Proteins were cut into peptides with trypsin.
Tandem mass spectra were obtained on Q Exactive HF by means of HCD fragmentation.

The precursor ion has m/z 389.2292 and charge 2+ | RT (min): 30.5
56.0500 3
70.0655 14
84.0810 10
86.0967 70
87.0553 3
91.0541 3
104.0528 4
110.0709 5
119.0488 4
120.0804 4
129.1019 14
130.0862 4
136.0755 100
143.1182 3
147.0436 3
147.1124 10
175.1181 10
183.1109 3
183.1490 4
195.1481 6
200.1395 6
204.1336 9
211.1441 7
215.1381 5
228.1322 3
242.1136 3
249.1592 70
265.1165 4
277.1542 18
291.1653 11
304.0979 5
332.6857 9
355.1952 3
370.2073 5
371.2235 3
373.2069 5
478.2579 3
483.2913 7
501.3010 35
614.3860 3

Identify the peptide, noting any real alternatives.
YILPSGK (firm)

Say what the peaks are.
136.0755 [imm(Y)], 86.0967 [imm(L/I)], 249.1592 [a2], 501.3010 [y5], 277.1542 [b2], 70.0655 [imm(P)], 129.1019 [y1-H2O], 291.1653 [y3], 84.0810 [imm(K-NH3)], 147.1124 [y1], 204.1336 [y2], 483.2913 [y5-H2O], 211.1441 [int. LP], 370.2073 [y4-H2O], 183.1490 [int. LP-CO], 130.0862 [y1-NH3], 355.1952 [int. LPSG], 242.1136 [int. PSG], 614.3860 [y6]

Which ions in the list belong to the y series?
y1, y2, y3, y5 and y6.

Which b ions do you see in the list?
b2.